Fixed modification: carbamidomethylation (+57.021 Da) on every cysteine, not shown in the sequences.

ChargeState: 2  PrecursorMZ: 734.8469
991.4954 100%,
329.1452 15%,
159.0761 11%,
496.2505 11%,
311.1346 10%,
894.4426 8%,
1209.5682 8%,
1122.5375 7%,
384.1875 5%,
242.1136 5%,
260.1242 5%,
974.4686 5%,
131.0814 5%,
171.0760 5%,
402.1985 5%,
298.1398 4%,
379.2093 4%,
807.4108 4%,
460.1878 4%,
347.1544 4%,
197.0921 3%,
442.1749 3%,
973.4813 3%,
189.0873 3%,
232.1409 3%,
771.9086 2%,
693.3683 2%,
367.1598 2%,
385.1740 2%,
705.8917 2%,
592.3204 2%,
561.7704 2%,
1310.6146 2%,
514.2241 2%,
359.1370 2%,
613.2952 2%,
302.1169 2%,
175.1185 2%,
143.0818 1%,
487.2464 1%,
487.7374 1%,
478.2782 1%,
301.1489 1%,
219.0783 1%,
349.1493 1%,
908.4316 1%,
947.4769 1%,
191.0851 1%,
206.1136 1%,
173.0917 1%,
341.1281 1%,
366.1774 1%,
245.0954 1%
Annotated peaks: 175.1185 -> y1, 232.1409 -> y2, 379.2093 -> y3, 478.2782 -> y4, 592.3204 -> y5, 693.3683 -> y6, 807.4108 -> y7, 894.4426 -> y8, 991.4954 -> y9, 496.2505 -> y9^2, 1122.5375 -> y10, 561.7704 -> y10^2, 1209.5682 -> y11, 1310.6146 -> y12, 159.0761 -> b2, 260.1242 -> b3, 347.1544 -> b4, 973.4813 -> y9-18, 974.4686 -> y9-17, 487.2464 -> y9-18^2, 487.7374 -> y9-17^2, 242.1136 -> b3-18, 329.1452 -> b4-18, 460.1878 -> b5-18, 131.0814 -> a2, 171.0760 -> int. TS-18, 173.0917 -> int. AT, 189.0873 -> int. TS, 191.0851 -> int. SM-28, 219.0783 -> int. SM, 514.2241 -> int. PSNTN, 613.2952 -> int. PSNTNV
Peptide call: SATSMPSNTNVFGR
Certainty: 99%
Modifications: none
Explained intensity: 81%
Cleavages seen: 12 of 13
From protein: Subtilisin-like protease (OLEA9_A038678, A0A8S0Q1I6)
Peptide ends: one end was not made by the enzyme
Order taken from the database: S1-A2

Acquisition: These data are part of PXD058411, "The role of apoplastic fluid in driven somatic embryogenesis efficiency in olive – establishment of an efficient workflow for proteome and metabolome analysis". Sampled organism(s): Olea europaea subsp. europaea. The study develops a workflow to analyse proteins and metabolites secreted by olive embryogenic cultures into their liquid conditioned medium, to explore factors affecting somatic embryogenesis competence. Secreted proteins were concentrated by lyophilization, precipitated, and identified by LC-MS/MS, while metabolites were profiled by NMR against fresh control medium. Sample details: strain: cultivar Galega vulgar, embryogenic line; material: conditioned culture medium (secretome). Enzyme used for proteolysis: trypsin. Run on Orbitrap Exploris 240.